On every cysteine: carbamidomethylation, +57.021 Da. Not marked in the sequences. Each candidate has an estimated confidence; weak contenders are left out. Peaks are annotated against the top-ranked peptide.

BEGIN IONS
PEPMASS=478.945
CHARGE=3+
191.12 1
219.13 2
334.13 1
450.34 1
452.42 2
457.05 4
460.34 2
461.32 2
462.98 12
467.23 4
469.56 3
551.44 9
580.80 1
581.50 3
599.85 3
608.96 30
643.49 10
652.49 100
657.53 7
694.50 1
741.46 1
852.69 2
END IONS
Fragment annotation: 452.42 y4, 581.50 y5, 694.50 y6, 852.69 y8, 551.44 y10(2+), 608.96 y11(2+), 652.49 y12(2+), 219.13 b2, 741.46 b7, 599.85 y11-18(2+), 643.49 y12-18(2+)
Peptide matches:
1) MSDLK(+8.01)GTLELLAK(+8.01), 99%
Share of listed intensity explained: 80%; Bond coverage: 7 of 12; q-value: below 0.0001; Protein's organism: Staphylococcus aureus

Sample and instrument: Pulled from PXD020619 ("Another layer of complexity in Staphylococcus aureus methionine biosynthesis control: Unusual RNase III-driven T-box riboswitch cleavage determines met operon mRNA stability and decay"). Organism(s): Staphylococcus aureus subsp. aureus str. Newman. Recorded for this sample: strain: Newman; material: cells; medium: chemically defined medium without methionine; treatment: methionine addition after methionine deprivation; dose: 10 mM methionine. The peptides come from proteins digested with trypsin. The fragment scans are low resolution (about ±0.5 m/z).